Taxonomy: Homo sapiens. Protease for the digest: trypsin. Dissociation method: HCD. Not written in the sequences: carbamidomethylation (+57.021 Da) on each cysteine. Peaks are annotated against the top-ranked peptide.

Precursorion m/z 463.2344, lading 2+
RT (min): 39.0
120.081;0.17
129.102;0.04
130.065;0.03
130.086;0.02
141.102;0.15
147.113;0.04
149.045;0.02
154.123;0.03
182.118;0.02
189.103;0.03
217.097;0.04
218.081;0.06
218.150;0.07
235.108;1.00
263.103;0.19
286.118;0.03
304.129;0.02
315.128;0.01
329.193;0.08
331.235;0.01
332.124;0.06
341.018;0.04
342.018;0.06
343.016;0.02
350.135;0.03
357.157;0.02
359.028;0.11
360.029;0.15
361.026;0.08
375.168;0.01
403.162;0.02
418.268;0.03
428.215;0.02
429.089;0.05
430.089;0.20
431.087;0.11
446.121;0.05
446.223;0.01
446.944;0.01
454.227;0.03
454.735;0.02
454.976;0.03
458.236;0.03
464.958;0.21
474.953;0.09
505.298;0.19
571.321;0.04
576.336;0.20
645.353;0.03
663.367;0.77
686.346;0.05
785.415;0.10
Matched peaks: a2+ 235.108 | y7+ 663.367 | y6+ 576.336 | y5+ 505.298 | b2+ 263.103 | immonium F 120.081 | y2+ 218.150 | b3-H2O+ 332.124 | y1+ 147.113 | y1-H2O+ 129.102 | b3+ 350.135 | y4+ 418.268 | y7-H2O+ 645.353 | precursor-H2O++ 454.227 | b4-H2O+ 403.162 | y1-NH3+ 130.086 | y3+ 331.235
Best hit: N[+0.9840]FSASSIAK
Reliability: high, 99%
Modified residues: deamidation on N1
Explained intensity: 59%
Source protein: Triadin (TRDN, Q13061)
Residues: 75-83
Observed mass: 924.454 Da
Order taken from the database: N1-F2